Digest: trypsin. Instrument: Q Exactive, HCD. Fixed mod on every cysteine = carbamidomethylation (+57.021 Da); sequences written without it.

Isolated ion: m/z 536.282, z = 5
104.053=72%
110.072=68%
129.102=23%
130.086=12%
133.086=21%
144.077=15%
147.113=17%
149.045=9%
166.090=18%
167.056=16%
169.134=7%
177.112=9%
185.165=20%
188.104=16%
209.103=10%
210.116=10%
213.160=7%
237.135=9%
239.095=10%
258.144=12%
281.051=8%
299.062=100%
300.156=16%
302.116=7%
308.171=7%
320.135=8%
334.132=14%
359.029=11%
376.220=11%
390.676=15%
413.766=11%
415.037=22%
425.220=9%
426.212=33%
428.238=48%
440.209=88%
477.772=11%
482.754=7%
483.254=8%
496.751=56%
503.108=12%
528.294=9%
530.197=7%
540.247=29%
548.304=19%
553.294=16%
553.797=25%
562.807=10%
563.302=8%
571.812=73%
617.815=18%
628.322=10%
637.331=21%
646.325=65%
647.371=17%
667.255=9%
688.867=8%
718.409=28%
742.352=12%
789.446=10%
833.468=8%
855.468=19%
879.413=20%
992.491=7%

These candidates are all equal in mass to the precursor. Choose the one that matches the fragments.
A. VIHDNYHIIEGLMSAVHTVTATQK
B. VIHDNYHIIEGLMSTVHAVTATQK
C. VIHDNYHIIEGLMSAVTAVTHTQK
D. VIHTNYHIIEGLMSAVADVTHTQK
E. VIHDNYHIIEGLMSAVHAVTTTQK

B fits best.

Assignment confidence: 99%
Peaks accounted for:
440.209 b7²⁺
571.812 y11²⁺
104.053 imm M
110.072 imm H
646.325 b11²⁺
496.751 b8²⁺
428.238 y8²⁺
718.409 y7
129.102 y1-H2O
637.331 y12²⁺
185.165 a2
879.413 b7
548.304 y5
855.468 y8
617.815 b10²⁺
647.371 y6
147.113 y1
553.294 b9²⁺
300.156 int IEG
258.144 y2-NH3
742.352 b6
130.086 y1-NH3
376.220 y3
477.772 y9²⁺
209.103 int HA
628.322 y12-H2O²⁺
562.807 y11-H2O²⁺
425.220 y12³⁺
528.294 y10²⁺
237.135 int VH
563.302 y11-NH3²⁺
992.491 b8
213.160 b2
530.197 int HDNY
308.171 int VHA